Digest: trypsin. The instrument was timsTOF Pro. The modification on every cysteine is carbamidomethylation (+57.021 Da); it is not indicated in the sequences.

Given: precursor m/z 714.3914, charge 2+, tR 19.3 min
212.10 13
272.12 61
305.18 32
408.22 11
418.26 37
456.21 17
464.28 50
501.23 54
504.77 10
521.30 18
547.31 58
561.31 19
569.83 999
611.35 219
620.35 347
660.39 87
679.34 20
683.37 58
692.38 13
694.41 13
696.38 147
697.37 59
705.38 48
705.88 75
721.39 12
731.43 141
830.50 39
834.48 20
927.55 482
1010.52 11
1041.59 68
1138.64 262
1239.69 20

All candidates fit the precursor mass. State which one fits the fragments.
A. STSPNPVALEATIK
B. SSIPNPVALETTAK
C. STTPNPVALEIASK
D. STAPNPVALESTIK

Final answer: C, STTPNPVALEIASK.

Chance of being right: 99%
What each peak is: y3+ (305.18), y4+ (418.26), y5+ (547.31), y6+ (660.39), y7+ (731.43), y8+ (830.50), y9+ (927.55), y9++ (464.28), y10+ (1041.59), y10++ (521.30), y11+ (1138.64), y11++ (569.83), y12+ (1239.69), y12++ (620.35), b5+ (501.23), b10+ (1010.52), y11-NH3++ (561.31), y12-H2O++ (611.35), b3-H2O+ (272.12), b7-H2O+ (679.34), parent-H2O++ (705.38), parent-NH3++ (705.88), int PN (212.10), int PNPV (408.22)